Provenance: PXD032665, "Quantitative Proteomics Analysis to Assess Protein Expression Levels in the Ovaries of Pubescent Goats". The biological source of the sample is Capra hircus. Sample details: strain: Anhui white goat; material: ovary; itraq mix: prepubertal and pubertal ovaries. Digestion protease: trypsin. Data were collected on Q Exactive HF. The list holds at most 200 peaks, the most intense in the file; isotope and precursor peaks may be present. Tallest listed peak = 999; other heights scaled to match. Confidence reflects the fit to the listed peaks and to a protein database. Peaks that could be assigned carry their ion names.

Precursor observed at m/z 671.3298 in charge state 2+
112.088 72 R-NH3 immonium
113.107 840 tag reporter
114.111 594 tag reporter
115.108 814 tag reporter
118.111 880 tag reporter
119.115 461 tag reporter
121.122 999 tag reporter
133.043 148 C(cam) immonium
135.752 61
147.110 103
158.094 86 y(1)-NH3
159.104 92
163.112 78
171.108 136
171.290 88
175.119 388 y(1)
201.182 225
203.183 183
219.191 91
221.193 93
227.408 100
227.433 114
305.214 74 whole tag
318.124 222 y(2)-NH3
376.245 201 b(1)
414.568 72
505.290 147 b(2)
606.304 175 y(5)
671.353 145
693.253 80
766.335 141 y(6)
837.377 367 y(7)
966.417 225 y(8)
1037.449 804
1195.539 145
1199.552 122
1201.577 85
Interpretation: (itraq8)-AEAC(cam)GTLC(cam)R
Est. probability: 99%
Monoisotopic mass: 1340.6484 Da; Matched intensity: 71%; Bond coverage: 5 of 8; Neutral mass: 1340.645 Da; Order not fixed by the main ion series: G5-C8